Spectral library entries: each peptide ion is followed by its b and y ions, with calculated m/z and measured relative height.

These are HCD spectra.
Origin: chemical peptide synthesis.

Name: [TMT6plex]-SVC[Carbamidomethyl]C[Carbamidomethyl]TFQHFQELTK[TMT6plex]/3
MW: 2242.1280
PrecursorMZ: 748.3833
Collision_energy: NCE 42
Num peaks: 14
317.202 300 b1
376.276 999 y1
416.271 380 b2
477.323 559 y2
576.301 400 b3
590.407 340 y3
625.286 120 b8++
719.450 280 y4
736.332 310 b4
837.380 569 b5
847.509 200 y5
984.448 360 b6
994.577 200 y6
1112.507 300 b7

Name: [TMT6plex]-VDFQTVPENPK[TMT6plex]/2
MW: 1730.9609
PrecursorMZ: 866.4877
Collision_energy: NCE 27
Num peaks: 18
329.239 220 b1
376.276 70 y1
444.266 559 b2
473.328 739 y2
587.371 230 y3
591.334 120 b3
716.414 20 y4
719.393 170 b4
813.467 999 y5
820.440 230 b5
912.535 90 y6
919.509 529 b6
1013.583 70 y7
1141.641 20 y8
1145.604 50 b8
1259.647 80 b9
1288.710 70 y9
1403.737 20 y10

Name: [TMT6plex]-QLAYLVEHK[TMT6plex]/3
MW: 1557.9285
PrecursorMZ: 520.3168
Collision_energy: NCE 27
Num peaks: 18
257.171 999 y2++
321.692 450 y3++
358.229 30 b1
371.226 330 y4++
376.276 450 y1
427.768 110 y5++
471.313 40 b2
509.300 30 y6++
513.335 509 y2
542.350 190 b3
592.337 110 b8++
642.377 290 y3
705.413 310 b4
741.446 90 y4
818.497 300 b5
854.530 10 y5
917.566 110 b6
1046.608 120 b7

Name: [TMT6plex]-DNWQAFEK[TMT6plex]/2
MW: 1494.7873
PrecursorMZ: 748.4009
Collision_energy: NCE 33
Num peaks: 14
345.197 879 b1
376.276 999 y1
459.240 639 b2
505.318 440 y2
645.319 460 b3
652.387 559 y3
723.424 769 y4
773.378 709 b4
844.415 440 b5
851.482 380 y5
991.484 240 b6
1037.562 170 y6
1120.526 270 b7
1151.605 240 y7

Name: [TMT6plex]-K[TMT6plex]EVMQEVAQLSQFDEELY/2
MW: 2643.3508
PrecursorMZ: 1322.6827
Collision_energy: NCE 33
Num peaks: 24
182.081 40 y1
295.165 40 y2
553.250 10 y4
587.428 90 b1
716.471 120 b2
751.426 999 b9++
807.968 519 b10++
815.539 160 b3
851.484 320 b11++
915.513 260 b12++
946.580 150 b4
989.048 130 b13++
1030.436 20 y8
1046.561 350 b14++
1074.638 130 b5
1111.082 230 b15++
1175.604 390 b16++
1203.681 300 b6
1232.146 90 b17++
1302.749 340 b7
1373.786 230 b8
1501.845 210 b9
1614.929 90 b10
1701.961 30 b11

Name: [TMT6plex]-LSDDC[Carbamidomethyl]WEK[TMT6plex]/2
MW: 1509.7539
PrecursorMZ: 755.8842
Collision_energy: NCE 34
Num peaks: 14
343.254 669 b1
376.276 999 y1
430.286 150 b2
505.318 220 y2
545.313 659 b3
660.340 859 b4
691.398 170 y3
820.371 220 b5
851.428 649 y4
966.455 440 y5
1006.450 120 b6
1081.482 160 y6
1135.493 280 b7
1168.514 410 y7

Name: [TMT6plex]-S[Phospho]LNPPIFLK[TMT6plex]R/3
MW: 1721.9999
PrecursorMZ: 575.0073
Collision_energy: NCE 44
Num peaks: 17
175.119 519 y1
266.692 20 y2++
323.234 20 y3++
396.768 40 y4++
397.169 120 b1
501.837 290 y6++
532.377 30 y2
550.363 999 y7++
607.385 210 y8++
624.296 490 b3
645.461 50 y3
663.927 70 y9++
792.529 90 y4
905.613 50 y5
1002.666 210 y6
1099.719 180 y7
1213.762 20 y8

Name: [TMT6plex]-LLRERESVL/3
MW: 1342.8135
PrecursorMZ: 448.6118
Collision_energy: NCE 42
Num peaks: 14
132.102 714 y1
231.170 117 y2
306.723 441 b3++
343.254 999 b1
371.245 260 b4++
444.749 78 y7++
449.295 195 b5++
456.338 415 b2
501.291 130 y8++
513.817 246 b6++
557.333 104 b7++
603.346 104 y5
732.389 130 y6
741.482 91 b4

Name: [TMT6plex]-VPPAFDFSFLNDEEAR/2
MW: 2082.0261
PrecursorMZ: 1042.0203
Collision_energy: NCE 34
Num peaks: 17
175.119 60 y1
246.156 120 y2
329.239 999 b1
375.199 40 y3
426.291 30 b2
504.241 140 y4
594.381 10 b4
619.268 10 y5
733.311 20 y6
829.378 40 y14++
846.395 20 y7
856.477 20 b6
877.905 440 y15++
993.464 20 y8
1080.496 30 y9
1227.564 60 y10
1342.591 10 y11

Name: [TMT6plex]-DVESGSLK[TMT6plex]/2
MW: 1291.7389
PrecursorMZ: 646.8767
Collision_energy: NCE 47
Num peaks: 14
345.197 999 b1
376.276 370 y1
444.266 220 b2
489.360 110 y2
573.308 310 b3
576.392 70 y3
633.413 90 y4
660.340 100 b4
717.362 120 b5
720.445 120 y5
804.394 140 b6
849.488 50 y6
917.478 20 b7
948.556 40 y7

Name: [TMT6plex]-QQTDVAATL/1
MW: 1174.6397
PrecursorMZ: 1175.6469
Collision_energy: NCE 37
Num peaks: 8
358.229 380 b1
486.287 220 b2
587.335 90 b3
702.362 999 b4
801.430 250 b5
872.468 200 b6
943.505 70 b7
1044.552 10 b8

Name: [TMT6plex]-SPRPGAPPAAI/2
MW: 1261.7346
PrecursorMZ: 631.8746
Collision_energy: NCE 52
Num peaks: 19
132.102 310 y1
203.139 170 y2
274.176 40 y3
317.202 999 b1
362.719 230 b5++
371.229 350 y4
398.237 150 b6++
446.764 450 b7++
468.282 669 y5
495.290 160 b8++
530.809 30 b9++
539.319 20 y6
570.356 90 b3
667.409 30 b4
693.393 30 y8
724.430 110 b5
795.467 110 b6
849.494 10 y9
946.547 50 y10